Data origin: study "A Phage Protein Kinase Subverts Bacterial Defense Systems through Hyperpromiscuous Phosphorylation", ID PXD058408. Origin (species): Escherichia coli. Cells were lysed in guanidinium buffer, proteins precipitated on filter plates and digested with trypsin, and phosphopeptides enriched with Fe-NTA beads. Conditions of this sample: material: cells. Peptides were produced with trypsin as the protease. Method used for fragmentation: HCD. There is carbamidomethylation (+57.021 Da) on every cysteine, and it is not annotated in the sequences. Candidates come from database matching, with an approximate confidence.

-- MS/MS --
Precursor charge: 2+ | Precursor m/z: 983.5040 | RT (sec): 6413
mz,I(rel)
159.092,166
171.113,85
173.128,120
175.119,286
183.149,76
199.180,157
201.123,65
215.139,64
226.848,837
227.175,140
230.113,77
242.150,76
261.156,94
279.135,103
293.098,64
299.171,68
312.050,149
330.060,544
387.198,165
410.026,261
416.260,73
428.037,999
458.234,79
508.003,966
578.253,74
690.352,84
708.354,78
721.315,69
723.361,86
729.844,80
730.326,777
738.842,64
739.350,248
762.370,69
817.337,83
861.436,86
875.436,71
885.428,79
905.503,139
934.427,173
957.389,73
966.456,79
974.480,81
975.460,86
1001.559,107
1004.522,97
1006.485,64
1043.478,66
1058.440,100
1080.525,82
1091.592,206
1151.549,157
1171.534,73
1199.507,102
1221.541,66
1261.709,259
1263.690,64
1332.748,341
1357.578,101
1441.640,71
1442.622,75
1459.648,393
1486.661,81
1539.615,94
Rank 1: TMACGIAGLSVATDSLSAIK 60%; something unlisted 40%
What each peak is:
m/z 905.503: y9
m/z 974.480: p-H2O^2+
m/z 1091.592: y11
m/z 1261.709: y13
m/z 1332.748: y14